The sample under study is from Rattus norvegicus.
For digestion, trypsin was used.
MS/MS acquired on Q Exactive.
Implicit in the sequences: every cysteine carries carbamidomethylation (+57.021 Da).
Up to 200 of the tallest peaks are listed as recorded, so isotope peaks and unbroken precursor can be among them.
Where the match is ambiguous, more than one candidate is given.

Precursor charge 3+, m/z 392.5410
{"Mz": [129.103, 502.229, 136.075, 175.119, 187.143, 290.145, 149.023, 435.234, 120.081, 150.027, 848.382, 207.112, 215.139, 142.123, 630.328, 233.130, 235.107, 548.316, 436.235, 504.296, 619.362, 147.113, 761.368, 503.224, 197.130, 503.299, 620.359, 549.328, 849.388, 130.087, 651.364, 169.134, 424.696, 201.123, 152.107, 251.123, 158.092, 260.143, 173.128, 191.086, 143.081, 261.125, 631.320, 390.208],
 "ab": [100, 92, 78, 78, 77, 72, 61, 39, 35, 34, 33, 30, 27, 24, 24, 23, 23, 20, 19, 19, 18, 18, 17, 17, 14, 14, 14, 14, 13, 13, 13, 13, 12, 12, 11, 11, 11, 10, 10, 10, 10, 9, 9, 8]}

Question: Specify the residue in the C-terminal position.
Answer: Residue: arginine (R).

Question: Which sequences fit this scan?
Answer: LTLSMKPDDR
Certainty: secure

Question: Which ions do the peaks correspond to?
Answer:
158.09,y1-NH3
173.13,internal-LS-CO
175.12,y1
187.14,a2
197.13,b2-H2O
201.12,internal-LS
215.14,b2
260.14,internal-MK
290.15,y2
424.70,y7^2
502.23,y4
630.33,y5
761.37,y6
848.38,y7
849.39,y7 isotope

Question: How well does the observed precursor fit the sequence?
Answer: The theoretical value, m/z 392.5411, yields a relative error of -0.4 ppm.

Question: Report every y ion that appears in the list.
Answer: y1, y2, y4, y5, y6 and y7.

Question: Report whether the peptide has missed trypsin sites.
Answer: There are none.

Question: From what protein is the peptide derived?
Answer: Presequence protease, mitochondrial (Pitrm1, A0A0G2K6D5), residues 499 to 508.